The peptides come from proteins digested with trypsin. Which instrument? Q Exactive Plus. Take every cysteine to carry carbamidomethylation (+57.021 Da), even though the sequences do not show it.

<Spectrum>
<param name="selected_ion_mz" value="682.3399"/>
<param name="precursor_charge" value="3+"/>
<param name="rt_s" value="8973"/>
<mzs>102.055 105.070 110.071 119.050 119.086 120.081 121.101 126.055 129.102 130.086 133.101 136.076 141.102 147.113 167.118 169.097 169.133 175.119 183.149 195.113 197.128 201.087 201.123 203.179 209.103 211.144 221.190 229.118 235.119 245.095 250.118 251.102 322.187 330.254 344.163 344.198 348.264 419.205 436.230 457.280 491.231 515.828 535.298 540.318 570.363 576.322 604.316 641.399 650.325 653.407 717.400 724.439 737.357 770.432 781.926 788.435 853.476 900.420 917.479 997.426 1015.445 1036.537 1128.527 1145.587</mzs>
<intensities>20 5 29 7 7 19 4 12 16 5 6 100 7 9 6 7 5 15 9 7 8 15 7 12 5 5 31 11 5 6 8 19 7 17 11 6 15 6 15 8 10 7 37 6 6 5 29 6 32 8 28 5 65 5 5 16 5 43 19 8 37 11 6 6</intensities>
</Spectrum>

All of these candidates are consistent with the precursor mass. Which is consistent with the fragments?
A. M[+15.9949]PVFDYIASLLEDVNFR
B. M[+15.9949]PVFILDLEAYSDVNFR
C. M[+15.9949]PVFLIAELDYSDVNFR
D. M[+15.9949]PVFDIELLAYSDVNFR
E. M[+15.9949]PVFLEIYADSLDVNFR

M[+15.9949]PVFLIAELDYSDVNFR, listed as C.

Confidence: 99%
Fragment annotation: 102.055 = imm E, 120.081 = imm F, 136.076 = imm Y, 169.133 = int(PV-CO), 175.119 = y1, 197.128 = int(PV), 201.087 = int(AE), 201.123 = int(LD-CO), 229.118 = int(LD), 245.095 = b2, 251.102 = int(YS), 322.187 = y2, 344.163 = b3, 344.198 = int(PVF), 419.205 = y3-NH3, 436.230 = y3, 457.280 = int(PVFL), 491.231 = b4, 535.298 = y4, 540.318 = b5-CH4SO, 570.363 = int(PVFLI), 576.322 = a5, 604.316 = b5, 641.399 = int(PVFLIA), 650.325 = y5, 717.400 = b6, 724.439 = b7-CH4SO, 737.357 = y6, 770.432 = b7-H2O, 788.435 = b7, 853.476 = b8-CH4SO, 900.420 = y7, 917.479 = b8, 1015.445 = y8, 1128.527 = y9, 1145.587 = b10